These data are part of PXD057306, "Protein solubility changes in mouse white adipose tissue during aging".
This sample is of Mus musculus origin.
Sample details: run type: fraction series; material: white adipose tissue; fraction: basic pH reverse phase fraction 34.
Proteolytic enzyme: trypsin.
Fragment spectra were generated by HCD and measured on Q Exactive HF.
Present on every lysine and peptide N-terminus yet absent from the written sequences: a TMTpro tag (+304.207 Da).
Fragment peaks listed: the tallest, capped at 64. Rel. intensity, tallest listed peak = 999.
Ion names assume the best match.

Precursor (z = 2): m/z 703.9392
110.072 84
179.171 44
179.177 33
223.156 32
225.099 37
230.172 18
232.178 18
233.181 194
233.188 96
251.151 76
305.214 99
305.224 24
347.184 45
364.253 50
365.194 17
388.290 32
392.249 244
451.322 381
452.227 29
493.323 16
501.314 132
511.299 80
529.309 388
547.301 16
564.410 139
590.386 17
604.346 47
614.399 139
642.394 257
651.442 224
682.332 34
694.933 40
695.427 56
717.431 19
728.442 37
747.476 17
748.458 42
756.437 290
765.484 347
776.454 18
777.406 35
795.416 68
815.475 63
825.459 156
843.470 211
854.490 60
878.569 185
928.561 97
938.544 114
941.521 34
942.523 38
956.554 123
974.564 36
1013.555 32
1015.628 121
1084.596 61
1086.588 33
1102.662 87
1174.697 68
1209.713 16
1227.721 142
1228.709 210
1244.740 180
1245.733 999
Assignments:
m/z 110.072: H immonium
m/z 223.156: int. HL-CO
m/z 251.151: int. HL
m/z 305.214: cleaved tag
m/z 364.253: a1
m/z 365.194: int. HLN
m/z 392.249: b1
m/z 451.322: y1
m/z 452.227: int. HLNS
m/z 501.314: a2
m/z 511.299: b2-H2O
m/z 529.309: b2
m/z 564.410: y2
m/z 614.399: a3
m/z 642.394: b3
m/z 651.442: y3
m/z 694.933: parent-H2O²⁺
m/z 695.427: parent-NH3²⁺
m/z 728.442: a4
m/z 747.476: y4-H2O
m/z 748.458: y4-NH3
m/z 756.437: b4
m/z 765.484: y4
m/z 815.475: a5
m/z 825.459: b5-H2O
m/z 843.470: b5
m/z 878.569: y5
m/z 928.561: a6
m/z 938.544: b6-H2O
m/z 956.554: b6
m/z 1015.628: y6
Candidate: SHLNSIK (high, 99%)
Modified residues: only the fixed ones
Theoretical neutral mass: 1405.8538 Da
Error: +7.1 ppm
Share of listed intensity explained: 60%
Bonds covered: 6 of 6
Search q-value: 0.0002
From protein: Mast cell carboxypeptidase A (Cpa3, P15089)
Species: Mus musculus
Neutral mass: 1405.864 Da
Residues the ladder does not order: none